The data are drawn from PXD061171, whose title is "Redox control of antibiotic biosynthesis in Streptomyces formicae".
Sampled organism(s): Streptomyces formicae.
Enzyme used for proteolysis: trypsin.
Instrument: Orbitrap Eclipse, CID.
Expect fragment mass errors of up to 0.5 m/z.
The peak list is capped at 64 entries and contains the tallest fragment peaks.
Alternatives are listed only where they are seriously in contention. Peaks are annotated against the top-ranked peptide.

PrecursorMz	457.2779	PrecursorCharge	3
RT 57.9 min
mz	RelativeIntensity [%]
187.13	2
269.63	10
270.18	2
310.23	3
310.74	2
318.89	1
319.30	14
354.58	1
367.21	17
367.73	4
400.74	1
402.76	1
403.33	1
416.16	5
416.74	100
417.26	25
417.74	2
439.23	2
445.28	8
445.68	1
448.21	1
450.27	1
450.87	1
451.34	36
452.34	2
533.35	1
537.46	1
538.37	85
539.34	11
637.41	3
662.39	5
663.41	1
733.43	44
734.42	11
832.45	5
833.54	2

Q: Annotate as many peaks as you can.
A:
y2++	269.63
y3++	319.30
b4++	367.21
b5++	416.74
y1	451.34
y1 M+1	452.34
y2	538.37
y2 M+1	539.34
y3	637.41
b3	662.39
b3 M+1	663.41
b4	733.43
b4 M+1	734.42
b5	832.45
b5 M+1	833.54

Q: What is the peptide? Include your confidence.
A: [TMTpro]-IDEAVSK[TMTpro]
Match confidence: very high

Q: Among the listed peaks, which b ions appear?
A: b3, b4 and b5.

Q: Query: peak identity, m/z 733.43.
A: The peak at m/z 733.43 comes from b4, that is, the first 4 residues (IDEA), charge 1+.

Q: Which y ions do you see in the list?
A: y1, y2 and y3.

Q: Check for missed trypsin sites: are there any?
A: Zero.